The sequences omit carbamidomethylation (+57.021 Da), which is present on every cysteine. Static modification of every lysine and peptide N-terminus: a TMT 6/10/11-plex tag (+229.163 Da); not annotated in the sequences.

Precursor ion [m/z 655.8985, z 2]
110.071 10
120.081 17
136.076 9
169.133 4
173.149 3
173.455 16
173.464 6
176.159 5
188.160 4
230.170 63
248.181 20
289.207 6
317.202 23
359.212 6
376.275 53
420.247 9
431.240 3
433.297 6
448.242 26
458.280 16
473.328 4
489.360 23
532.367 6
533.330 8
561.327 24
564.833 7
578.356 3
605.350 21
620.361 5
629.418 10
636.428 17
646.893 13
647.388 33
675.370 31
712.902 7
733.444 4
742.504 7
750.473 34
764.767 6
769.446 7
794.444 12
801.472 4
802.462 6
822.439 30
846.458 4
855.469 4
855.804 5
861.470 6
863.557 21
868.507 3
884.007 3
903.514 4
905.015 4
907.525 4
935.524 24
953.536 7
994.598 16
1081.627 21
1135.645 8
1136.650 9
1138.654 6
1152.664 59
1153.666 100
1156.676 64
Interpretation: SMLNFLK
Conf.: near certain
PTMs: only the fixed ones
Chemical formula: C55[13C]8H105N11[15N]2O14S
Explained intensity: 49%
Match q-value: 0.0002
Organism: Homo sapiens
Order not shown by the fragments: none
Fragment annotation:
mz,ion
120.081,Imm-F
230.170,whole tag
289.207,a1
317.202,b1
376.275,y1
420.247,a2
448.242,b2
489.360,y2
533.330,a3
561.327,b3
636.428,y3
646.893,prec-H2O²⁺
647.388,prec-NH3²⁺
675.370,b4
733.444,y4-NH3
750.473,y4
794.444,a5
822.439,b5
863.557,y5
907.525,a6
935.524,b6
994.598,y6

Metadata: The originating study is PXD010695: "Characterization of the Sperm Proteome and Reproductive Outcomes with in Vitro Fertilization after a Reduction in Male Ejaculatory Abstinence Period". Sampled organism(s): Homo sapiens. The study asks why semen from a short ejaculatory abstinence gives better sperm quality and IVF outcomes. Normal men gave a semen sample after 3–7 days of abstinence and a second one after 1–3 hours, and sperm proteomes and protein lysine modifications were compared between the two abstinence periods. Sample conditions: material: sperm from semen; clinical group: normal. Enzymatic digestion was performed using trypsin. The mass spectrometer used was Orbitrap Fusion, with HCD as the fragmentation method.